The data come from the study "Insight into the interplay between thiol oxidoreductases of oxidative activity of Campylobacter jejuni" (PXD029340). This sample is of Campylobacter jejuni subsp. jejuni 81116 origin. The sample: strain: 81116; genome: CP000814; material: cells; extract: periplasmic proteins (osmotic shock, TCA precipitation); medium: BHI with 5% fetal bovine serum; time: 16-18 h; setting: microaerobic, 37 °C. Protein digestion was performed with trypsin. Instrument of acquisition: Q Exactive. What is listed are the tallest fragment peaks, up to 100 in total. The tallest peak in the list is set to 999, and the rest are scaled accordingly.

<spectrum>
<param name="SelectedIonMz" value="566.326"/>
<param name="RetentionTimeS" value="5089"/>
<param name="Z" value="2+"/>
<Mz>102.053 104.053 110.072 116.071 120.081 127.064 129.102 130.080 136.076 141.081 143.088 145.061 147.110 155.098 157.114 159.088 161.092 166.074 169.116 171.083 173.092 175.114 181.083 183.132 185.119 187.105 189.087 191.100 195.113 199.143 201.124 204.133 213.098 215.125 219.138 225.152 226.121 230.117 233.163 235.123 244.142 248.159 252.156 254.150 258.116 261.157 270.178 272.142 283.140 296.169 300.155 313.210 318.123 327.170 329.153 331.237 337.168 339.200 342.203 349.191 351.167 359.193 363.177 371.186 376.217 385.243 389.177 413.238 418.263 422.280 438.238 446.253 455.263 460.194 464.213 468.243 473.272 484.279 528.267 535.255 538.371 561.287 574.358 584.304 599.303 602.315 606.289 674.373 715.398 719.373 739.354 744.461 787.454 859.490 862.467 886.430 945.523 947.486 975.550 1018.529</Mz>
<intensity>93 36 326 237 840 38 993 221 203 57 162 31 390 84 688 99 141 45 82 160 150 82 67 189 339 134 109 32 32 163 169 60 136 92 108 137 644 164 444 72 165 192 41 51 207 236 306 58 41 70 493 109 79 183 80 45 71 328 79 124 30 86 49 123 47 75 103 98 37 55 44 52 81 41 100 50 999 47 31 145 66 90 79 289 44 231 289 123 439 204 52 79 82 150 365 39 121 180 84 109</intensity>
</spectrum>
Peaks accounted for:
- y2, 248.159
- y3, 376.217
- y4, 473.272
- y5, 602.315
- y6, 715.398
- y7, 862.467
- y8, 975.550
- b3, 270.178
- y3-NH3, 359.193
- y4-H2O, 455.263
- y5-H2O, 584.304
- a2, 129.102
- internal IEPQ, 468.243
- imm F, 120.081
Peptide call: GVLFIEPQTK, probability 0.90
Chemical formula: C53H86N12O15 | Monoisotopic mass: 1130.6336 Da | Protein: Large ribosomal subunit assembly factor BipA (typA, A0A5Y6RUH6) | Taxon: Campylobacter jejuni